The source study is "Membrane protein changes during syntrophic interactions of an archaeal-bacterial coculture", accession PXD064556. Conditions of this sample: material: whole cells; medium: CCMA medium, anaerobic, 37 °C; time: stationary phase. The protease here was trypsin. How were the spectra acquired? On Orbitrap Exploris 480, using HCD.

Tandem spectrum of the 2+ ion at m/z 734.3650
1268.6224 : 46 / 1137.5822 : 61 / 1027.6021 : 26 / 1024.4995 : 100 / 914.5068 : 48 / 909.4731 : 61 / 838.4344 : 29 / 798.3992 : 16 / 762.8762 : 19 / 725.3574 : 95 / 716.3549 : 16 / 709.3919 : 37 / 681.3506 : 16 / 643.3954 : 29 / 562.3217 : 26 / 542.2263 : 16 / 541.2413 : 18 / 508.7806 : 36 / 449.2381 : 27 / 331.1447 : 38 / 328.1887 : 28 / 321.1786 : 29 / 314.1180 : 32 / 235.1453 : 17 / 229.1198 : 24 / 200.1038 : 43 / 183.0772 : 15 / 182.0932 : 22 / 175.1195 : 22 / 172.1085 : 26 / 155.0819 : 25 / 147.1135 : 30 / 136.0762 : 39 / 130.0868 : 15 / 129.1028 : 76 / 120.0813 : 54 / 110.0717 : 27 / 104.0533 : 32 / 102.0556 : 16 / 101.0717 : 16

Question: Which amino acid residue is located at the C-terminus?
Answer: Lysine, i.e. K.

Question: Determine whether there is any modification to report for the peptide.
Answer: No, nothing to report.

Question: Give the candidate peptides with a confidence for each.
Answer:
- QAMLDAEFLQSSK	confident

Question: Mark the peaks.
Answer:
101.0717	a1
102.0556	immonium E
104.0533	immonium M
120.0813	immonium F
129.1028	y1-H2O
130.0868	y1-NH3
147.1135	y1
172.1085	a2
182.0932	b2-H2O
183.0772	b2-NH3
200.1038	b2
229.1198	int LD
314.1180	b3-NH3
321.1786	y3
331.1447	b3
449.2381	y4
541.2413	b5-H2O
542.2263	b5-NH3
562.3217	y5
709.3919	y6
725.3574	prec-H2O^2+
838.4344	y7
909.4731	y8
1024.4995	y9
1137.5822	y10
1268.6224	y11

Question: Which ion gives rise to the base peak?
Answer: The peak at m/z 1024.4995 belongs to y9, i.e. the last 9 residues (DAEFLQSSK), charge 1+.

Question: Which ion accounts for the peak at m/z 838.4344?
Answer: m/z 838.4344: y7, the last 7 residues (EFLQSSK), charge 1+.

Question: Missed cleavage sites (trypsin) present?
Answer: None.

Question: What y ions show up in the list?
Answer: y1, y3, y4, y5, y6, y7, y8, y9, y10 and y11.